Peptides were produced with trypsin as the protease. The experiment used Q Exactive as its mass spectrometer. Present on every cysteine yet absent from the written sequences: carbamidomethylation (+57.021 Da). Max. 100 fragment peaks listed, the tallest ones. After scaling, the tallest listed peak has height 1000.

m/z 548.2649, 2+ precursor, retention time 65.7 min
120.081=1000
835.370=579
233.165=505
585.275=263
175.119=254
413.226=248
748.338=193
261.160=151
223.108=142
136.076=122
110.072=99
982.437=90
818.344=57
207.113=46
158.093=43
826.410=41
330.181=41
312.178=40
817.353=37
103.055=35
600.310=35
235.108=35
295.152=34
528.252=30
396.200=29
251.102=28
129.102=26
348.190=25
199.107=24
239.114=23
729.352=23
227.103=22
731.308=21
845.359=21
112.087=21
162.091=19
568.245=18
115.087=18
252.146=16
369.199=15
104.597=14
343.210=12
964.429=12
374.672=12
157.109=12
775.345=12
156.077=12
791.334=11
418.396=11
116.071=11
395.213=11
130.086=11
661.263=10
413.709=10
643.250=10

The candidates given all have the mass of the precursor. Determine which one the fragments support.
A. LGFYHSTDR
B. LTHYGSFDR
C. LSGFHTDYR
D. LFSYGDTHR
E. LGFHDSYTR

Option D. How many b and y ions match? 2 for A, 2 for B, 2 for C, 11 for D and 2 for E.

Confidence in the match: 99%
Peak labels:
* 110.072 = Imm-H
* 112.087 = Imm-R-NH3
* 120.081 = Imm-F
* 136.076 = Imm-Y
* 157.109 = y1-H2O
* 158.093 = y1-NH3
* 175.119 = y1
* 207.113 = int(FS-CO)
* 223.108 = int(SY-CO)
* 233.165 = a2
* 235.108 = int(FS)
* 239.114 = int(TH)
* 251.102 = int(SY)
* 261.160 = b2
* 295.152 = y2-NH3
* 312.178 = y2
* 330.181 = b3-H2O
* 348.190 = b3
* 374.672 = y6++
* 395.213 = y3-H2O
* 396.200 = y3-NH3
* 413.226 = y3
* 528.252 = y4
* 568.245 = y5-NH3
* 585.275 = y5
* 731.308 = y6-NH3
* 748.338 = y6
* 817.353 = y7-H2O
* 818.344 = y7-NH3
* 835.370 = y7
* 964.429 = y8-H2O
* 982.437 = y8